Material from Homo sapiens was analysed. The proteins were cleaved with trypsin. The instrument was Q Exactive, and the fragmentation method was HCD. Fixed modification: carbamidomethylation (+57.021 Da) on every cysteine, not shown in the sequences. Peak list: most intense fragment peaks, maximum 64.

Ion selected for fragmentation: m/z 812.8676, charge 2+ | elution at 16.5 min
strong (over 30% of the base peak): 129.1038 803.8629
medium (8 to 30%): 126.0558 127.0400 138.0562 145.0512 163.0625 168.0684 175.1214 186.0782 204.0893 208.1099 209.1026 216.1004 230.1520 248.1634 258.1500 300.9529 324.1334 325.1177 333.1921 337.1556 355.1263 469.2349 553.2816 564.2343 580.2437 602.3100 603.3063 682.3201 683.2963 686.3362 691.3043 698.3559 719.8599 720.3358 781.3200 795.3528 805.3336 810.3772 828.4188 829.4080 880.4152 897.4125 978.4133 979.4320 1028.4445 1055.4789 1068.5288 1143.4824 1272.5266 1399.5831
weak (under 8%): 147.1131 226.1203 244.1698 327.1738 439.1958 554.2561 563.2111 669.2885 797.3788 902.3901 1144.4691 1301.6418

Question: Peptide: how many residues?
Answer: A total of 14 residues.

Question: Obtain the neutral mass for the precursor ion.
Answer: 1623.721 Da, calculated as (m/z − 1.00728) × 2.

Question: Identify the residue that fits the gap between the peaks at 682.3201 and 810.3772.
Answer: The spacing comes out at 128.0571. That corresponds to glutamine (Q), residue mass 128.0586.

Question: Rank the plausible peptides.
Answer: QPQQDMSQEGYGTR (firm)

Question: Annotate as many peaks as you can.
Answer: 803.86 precursor-H2O^2+, 208.11 b(2)-H2O, 897.41 y(8), 1028.44 y(9), 682.32 y(6), 333.19 y(3), 553.28 y(5), 337.16 b(3)-NH3, 580.24 b(5)-NH3, 1143.48 y(10), 691.30 y(12)-H2O^2+, 175.12 y(1), 1399.58 y(12), 810.38 y(7), 226.12 b(2)

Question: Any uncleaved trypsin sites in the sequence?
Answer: No site was missed.

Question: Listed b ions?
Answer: b2.